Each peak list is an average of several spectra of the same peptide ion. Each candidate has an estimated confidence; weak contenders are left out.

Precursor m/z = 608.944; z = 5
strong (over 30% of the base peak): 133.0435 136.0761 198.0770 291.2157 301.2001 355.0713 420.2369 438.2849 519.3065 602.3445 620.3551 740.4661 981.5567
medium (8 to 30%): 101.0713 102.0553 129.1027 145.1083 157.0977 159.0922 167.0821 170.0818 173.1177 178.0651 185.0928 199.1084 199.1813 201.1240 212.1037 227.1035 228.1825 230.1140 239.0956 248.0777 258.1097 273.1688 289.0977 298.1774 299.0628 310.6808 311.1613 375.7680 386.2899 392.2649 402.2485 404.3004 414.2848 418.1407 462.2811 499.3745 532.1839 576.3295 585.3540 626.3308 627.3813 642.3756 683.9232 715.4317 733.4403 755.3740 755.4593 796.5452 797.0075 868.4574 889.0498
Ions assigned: y1+ +K(+144.10) at 291.2157, y2+ +F at 438.2849, y3+ +F at 585.3540, y4+ +G at 642.3756, y5+ +L at 755.4593, y7+ +PE at 981.5567, y8++ +K(+144.10) at 627.3813, y9++ +L at 683.9232, y10++ +L at 740.4661, y11++ +I at 797.0075, y13++ +PS at 889.0498, b1+ +(+144.10)-Q at 273.1688, b2+ +F at 420.2369, b3+ +V at 519.3065, b4+ +T at 620.3551, b5+ +L at 733.4403, b4-H2O+ at 602.3445, b5-H2O+ at 715.4317, internal PS-CO at 157.0977, internal PS-H2O at 167.0821, internal PS at 185.0928, internal PE-CO at 199.1084, internal VT at 201.1240, internal NP at 212.1037, internal PE at 227.1035, internal QE-CO at 230.1140, internal QE at 258.1097, internal C(+57.02)Q at 289.0977, internal PSI at 298.1774, internal LK(+144.10) at 386.2899, internal C(+57.02)QE at 418.1407, internal LLK(+144.10) at 499.3745, internal C(+57.02)QEN at 532.1839, internal PSILLK(+144.10) at 796.5452, Imm-Q at 101.0713, Imm-E at 102.0553, Imm-C(cam) at 133.0435, whole tag at 145.1083
Potential peptides:
1. (+144.10)-QFVTLC(+57.02)QENPSILLK(+144.10)PELGFFK(+144.10), 99%
Mods: an iTRAQ 4-plex tag on the N-terminus, carbamidomethylation on C6, an iTRAQ 4-plex tag on K15 and an iTRAQ 4-plex tag on K22
Calculated monoisotopic mass: 3039.6833 Da
Share of listed intensity explained: 64%
Residues the ladder does not order: C6-N9, P10-S11, P16-E17

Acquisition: Organism(s): Plasmodium falciparum. Fragmentation was carried out by HCD.